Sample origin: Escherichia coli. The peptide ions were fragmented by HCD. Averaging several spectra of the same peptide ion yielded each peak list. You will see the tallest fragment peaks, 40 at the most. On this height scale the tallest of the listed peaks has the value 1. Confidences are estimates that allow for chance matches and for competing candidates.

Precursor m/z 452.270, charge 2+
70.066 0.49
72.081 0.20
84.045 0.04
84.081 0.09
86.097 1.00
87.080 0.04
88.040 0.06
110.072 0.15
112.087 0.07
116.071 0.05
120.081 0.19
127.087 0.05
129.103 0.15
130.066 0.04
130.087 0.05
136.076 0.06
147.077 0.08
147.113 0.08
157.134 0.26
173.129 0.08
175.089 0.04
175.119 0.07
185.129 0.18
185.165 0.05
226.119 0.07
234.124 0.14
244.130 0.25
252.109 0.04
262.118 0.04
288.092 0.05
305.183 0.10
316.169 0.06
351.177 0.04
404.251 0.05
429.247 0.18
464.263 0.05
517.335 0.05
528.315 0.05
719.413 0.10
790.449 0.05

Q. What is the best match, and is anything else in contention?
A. LAAMLVSAK
Confidence: 99%

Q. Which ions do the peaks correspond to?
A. imm. L/I = 86.097 | a2 = 157.134 | imm. V = 72.081 | b2 = 185.129 | y1-H2O = 129.103 | y7 = 719.413 | y3 = 305.183 | imm. K-NH3 = 84.081 | y1 = 147.113 | internal-AML = 316.169 | y5 = 517.335 | y4 = 404.251 | y8 = 790.449 | y1-NH3 = 130.087

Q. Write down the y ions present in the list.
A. y1, y3, y4, y5, y7 and y8.